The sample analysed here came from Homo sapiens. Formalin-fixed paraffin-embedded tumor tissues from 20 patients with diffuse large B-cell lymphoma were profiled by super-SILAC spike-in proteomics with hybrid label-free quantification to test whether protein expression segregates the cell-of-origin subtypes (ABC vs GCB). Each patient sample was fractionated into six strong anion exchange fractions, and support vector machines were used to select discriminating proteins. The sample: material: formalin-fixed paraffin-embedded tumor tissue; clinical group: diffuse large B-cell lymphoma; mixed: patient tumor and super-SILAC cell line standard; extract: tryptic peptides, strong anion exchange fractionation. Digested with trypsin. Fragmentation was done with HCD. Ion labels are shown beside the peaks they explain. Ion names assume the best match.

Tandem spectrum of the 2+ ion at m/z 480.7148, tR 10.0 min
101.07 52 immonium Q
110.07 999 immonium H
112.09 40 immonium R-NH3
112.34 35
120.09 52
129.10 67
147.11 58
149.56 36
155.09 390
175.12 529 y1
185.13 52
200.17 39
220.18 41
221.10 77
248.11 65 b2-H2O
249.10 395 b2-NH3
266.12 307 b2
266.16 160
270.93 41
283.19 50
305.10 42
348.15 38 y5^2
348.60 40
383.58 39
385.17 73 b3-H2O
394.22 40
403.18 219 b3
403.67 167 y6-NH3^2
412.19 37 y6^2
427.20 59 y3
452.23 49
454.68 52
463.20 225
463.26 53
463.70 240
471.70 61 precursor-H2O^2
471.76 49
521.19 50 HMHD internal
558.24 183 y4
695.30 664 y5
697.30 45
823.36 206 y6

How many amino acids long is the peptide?
The peptide is 7 residues long.

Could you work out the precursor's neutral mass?
959.415 Da, where the mass equals 2 times (m/z − 1.00728).

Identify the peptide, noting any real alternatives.
HQHMHDR [almost certain]

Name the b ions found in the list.
b2 and b3.

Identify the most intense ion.
m/z: 110.07 | Ion: immonium H | Description: the immonium ion of histidine

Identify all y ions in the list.
y1, y3, y4, y5 and y6.

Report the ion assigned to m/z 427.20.
The ion observed at m/z 427.20 is y3. It represents the last 3 residues (HDR), charge 1+.